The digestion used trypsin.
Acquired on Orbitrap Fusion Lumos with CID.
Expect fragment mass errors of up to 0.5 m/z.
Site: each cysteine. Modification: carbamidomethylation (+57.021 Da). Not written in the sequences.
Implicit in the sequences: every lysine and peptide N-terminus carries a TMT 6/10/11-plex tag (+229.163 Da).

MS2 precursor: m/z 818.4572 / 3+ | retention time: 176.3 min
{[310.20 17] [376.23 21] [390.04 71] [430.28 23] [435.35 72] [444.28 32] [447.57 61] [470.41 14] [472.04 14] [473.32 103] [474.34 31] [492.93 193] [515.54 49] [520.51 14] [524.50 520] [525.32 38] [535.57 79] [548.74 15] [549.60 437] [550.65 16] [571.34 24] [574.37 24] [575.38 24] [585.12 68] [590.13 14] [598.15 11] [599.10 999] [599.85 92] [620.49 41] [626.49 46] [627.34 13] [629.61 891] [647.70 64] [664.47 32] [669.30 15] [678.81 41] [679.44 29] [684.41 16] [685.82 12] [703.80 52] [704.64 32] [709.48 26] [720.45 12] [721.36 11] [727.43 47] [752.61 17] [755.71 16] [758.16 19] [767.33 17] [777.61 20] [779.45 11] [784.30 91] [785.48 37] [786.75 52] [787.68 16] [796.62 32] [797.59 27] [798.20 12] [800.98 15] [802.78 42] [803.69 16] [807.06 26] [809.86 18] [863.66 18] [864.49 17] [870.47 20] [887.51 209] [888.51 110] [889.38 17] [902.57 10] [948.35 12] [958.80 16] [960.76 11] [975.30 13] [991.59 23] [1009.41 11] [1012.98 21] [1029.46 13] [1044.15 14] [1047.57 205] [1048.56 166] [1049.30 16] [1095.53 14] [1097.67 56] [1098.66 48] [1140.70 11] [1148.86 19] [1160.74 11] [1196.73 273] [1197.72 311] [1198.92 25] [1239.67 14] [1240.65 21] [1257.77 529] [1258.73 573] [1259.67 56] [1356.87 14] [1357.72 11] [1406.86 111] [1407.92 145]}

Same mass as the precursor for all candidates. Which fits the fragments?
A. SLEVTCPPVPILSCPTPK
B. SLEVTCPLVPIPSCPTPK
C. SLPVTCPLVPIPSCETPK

Option C.

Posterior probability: 99%
Labelled peaks:
b9 2+	599.10
y9 2+	629.61
y9	1257.77
y7 2+	524.50
b8 2+	549.60
b9	1196.73
b6	887.51
y7	1047.57
b7 2+	492.93
y7 13C	1048.56
b11	1406.86
b6 13C	888.51
y2	473.32
y12 2+	784.30
b8	1097.67
b8 13C	1098.66
b5	727.43
b4	626.49
y9-H2O 2+	620.49
y10 2+	678.81
y2 13C	474.34
b5-H2O	709.48
y3	574.37
b2	430.28
y9-NH3	1240.65
y1	376.23
b4 13C	627.34